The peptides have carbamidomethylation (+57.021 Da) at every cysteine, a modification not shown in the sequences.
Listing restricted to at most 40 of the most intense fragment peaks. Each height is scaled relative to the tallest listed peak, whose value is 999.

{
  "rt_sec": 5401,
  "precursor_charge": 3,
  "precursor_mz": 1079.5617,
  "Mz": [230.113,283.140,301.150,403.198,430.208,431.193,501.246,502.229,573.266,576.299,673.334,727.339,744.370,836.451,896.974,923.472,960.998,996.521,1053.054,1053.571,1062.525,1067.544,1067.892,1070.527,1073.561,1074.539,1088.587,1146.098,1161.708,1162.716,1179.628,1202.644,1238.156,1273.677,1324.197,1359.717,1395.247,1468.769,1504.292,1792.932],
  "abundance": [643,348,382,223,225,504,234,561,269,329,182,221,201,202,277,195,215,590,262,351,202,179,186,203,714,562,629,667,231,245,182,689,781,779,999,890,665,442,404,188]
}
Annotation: 230.113 -> b_2; 283.140 -> b_3-H2O; 301.150 -> b_3; 430.208 -> b_4-H2O; 431.193 -> b_4-NH3; 501.246 -> b_5-H2O; 502.229 -> b_5-NH3; 573.266 -> b_6-NH3; 576.299 -> y_6; 673.334 -> b_7-H2O; 744.370 -> b_8-H2O; 836.451 -> y_8; 896.974 -> y_17^2; 960.998 -> y_18^2; 996.521 -> y_19^2; 1053.054 -> y_20^2; 1073.561 -> precursor-H2O^3; 1088.587 -> y_21^2; 1146.098 -> y_22^2; 1179.628 -> y_11; 1202.644 -> y_23^2; 1238.156 -> y_24^2; 1273.677 -> y_25^2; 1324.197 -> y_26^2; 1359.717 -> y_27^2; 1395.247 -> y_28^2; 1468.769 -> y_29^2; 1504.292 -> y_30^2; 1792.932 -> y_17
Proposed sequence: QTAFAATAALDALAQGGSQQRPFVFISAAEAK (confidence 0.99)
Mods: none
Calculated monoisotopic mass: 3235.6626 Da
Mass error: +0.2 ppm
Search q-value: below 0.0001
Source protein: Uncharacterized Protein (Esi_0271_0039, D8LJU3)
Precursor neutral mass: 3235.663 Da
Order taken from the database: Q1-T2, G16-R21, P22-V24, F25-I26, S27-K32

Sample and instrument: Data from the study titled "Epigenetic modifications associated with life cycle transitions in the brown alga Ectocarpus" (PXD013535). organism=Ectocarpus siliculosus. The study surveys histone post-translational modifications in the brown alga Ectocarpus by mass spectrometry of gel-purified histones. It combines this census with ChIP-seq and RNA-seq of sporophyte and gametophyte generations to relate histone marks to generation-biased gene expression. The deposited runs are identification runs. Sample conditions: strain: Ec32; material: histones from isolated nuclei; extract: acid-extracted histones, SDS-PAGE gel band, protease digest. Proteins were subjected to digestion with trypsin. MS instrument: Q Exactive HF-X | fragmentation: HCD.